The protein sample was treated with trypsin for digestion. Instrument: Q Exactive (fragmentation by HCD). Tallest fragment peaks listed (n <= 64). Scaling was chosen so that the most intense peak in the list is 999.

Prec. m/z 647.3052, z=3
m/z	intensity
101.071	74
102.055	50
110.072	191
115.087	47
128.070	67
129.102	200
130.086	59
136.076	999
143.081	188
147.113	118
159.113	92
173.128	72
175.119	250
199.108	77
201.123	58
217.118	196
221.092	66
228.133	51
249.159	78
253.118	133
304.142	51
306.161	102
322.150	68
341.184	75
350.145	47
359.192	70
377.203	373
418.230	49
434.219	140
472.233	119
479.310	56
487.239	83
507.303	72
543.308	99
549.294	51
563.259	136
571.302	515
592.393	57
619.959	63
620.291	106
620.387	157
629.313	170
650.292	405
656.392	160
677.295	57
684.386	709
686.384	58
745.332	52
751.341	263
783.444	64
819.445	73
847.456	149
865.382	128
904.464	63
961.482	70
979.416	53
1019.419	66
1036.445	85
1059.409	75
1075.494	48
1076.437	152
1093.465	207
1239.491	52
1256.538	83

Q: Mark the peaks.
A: 175.119 (y_1), 306.161 (y_2), 434.219 (y_3), 563.259 (y_4), 650.292 (y_5), 751.341 (y_6), 865.382 (y_7), 979.416 (y_8), 1036.445 (y_9), 1093.465 (y_10), 1256.538 (y_11), 304.142 (b_2), 472.233 (b_4), 571.302 (b_5), 684.386 (b_6), 847.456 (b_7), 904.464 (b_8), 961.482 (b_9), 1019.419 (y_9-NH3), 1076.437 (y_10-NH3), 1239.491 (y_11-NH3), 507.303 (b_5-CH4SO), 620.387 (b_6-CH4SO), 745.332 (b_14-NH3^2), 543.308 (a_5), 656.392 (a_6), 221.092 (internal YG), 101.071 (immonium Q), 102.055 (immonium E), 136.076 (immonium Y)

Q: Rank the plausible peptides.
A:
1. M(ox)RPAVLYGGNNTSEQMR - high